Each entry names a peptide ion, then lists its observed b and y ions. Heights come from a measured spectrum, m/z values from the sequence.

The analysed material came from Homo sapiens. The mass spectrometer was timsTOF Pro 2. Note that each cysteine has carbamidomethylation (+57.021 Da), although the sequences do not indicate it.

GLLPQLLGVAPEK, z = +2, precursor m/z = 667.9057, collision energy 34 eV
276.155 | 42 <y2+>
284.197 | 47 <b3+>
373.208 | 91 <y3+>
444.245 | 100 <y4+>
509.308 | 14 <b5+>
543.314 | 49 <y5+>
600.335 | 75 <y6+>
622.392 | 78 <b6+>
713.419 | 55 <y7+>
826.503 | 68 <y8+>
891.566 | 43 <b9+>
954.562 | 37 <y9+>
1051.615 | 16 <y10+>

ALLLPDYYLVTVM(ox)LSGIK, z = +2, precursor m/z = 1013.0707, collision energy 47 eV
298.213 | 46 <b3+>
404.250 | 67 <y4+>
411.297 | 100 <b4+>
508.349 | 19 <b5+>
623.376 | 9 <b6+>
664.370 | 9 <y6+>
763.438 | 30 <y7+>
864.486 | 39 <y8+>
949.503 | 32 <b8+>
963.554 | 25 <y9+>

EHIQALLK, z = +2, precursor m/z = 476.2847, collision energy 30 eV
260.197 | 27 <y2+>
267.109 | 100 <b2+>
373.281 | 42 <y3+>
380.193 | 59 <b3+>
444.318 | 57 <y4+>
508.251 | 56 <b4+>
572.377 | 73 <y5+>
579.289 | 97 <b5+>
685.461 | 63 <y6+>
692.373 | 39 <b6+>
805.457 | 11 <b7+>

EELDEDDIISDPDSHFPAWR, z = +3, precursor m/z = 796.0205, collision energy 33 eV
259.092 | 11 <b2+>
361.198 | 42 <y2+>
372.177 | 33 <b3+>
432.235 | 29 <y3+>
450.727 | 47 <y7++>
487.203 | 41 <b4+>
529.288 | 8 <y4+>
556.767 | 98 <y9++>
614.281 | 24 <y10++>
616.246 | 20 <b5+>
657.797 | 100 <y11++>
676.357 | 49 <y5+>
714.339 | 69 <y12++>
770.881 | 22 <y13++>
828.394 | 42 <y14++>
846.300 | 26 <b7+>
885.908 | 47 <y15++>
900.448 | 18 <y7+>
950.429 | 37 <y16++>
959.384 | 41 <b8+>
1007.943 | 64 <y17++>
1064.484 | 21 <y18++>
1112.527 | 45 <y9+>
1129.006 | 28 <y19++>

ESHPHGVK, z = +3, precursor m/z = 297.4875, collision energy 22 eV
226.100 | 56 <b4++>
246.181 | 55 <y2+>
269.161 | 73 <y5++>
303.203 | 100 <y3+>
323.141 | 51 <b6++>
354.141 | 54 <b3+>
440.262 | 27 <y4+>
537.314 | 78 <y5+>

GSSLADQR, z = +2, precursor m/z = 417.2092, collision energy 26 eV
232.093 | 8 <b3+>
303.178 | 47 <y2+>
418.204 | 42 <y3+>
489.242 | 100 <y4+>
602.326 | 23 <y5+>
689.358 | 32 <y6+>

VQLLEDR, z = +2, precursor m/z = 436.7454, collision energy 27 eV
228.134 | 15 <b2+>
290.146 | 15 <y2+>
341.218 | 12 <b3+>
419.188 | 34 <y3+>
454.302 | 4 <b4+>
532.273 | 31 <y4+>
645.357 | 100 <y5+>
773.415 | 28 <y6+>